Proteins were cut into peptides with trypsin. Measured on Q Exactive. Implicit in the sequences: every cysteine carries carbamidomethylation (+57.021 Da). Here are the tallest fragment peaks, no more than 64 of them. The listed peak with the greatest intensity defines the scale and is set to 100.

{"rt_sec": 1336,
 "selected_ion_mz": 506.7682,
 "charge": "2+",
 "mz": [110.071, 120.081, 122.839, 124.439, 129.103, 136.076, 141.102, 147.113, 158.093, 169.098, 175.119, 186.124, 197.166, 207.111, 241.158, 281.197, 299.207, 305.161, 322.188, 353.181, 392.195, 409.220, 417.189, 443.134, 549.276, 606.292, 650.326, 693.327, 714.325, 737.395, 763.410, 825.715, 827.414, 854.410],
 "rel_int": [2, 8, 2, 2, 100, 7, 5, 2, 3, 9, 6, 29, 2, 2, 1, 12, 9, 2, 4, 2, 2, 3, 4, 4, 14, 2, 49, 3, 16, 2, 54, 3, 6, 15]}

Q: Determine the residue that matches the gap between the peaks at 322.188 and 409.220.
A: That is a gap of 87.032, so it matches serine (S) (residue mass 87.032).

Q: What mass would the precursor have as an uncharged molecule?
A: Result 1011.522 Da; calc: (m/z − 1.00728) × 2.

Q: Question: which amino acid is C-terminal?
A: R, that is, arginine.

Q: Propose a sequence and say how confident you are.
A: GKLTGM(+15.99)SFR (confident)

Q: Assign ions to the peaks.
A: 175.12 y1; 322.19 y2; 409.22 y3; 714.33 y6; 827.41 y7; 186.12 b2; 299.21 b3; 158.09 y1-NH3; 305.16 y2-NH3; 392.20 y3-NH3; 549.28 y5-CH4SO; 650.33 y6-CH4SO; 763.41 y7-CH4SO; 169.10 b2-NH3; 281.20 b3-H2O; 120.08 immonium F

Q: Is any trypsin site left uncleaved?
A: Cleavage was missed after K2, for a total of 1.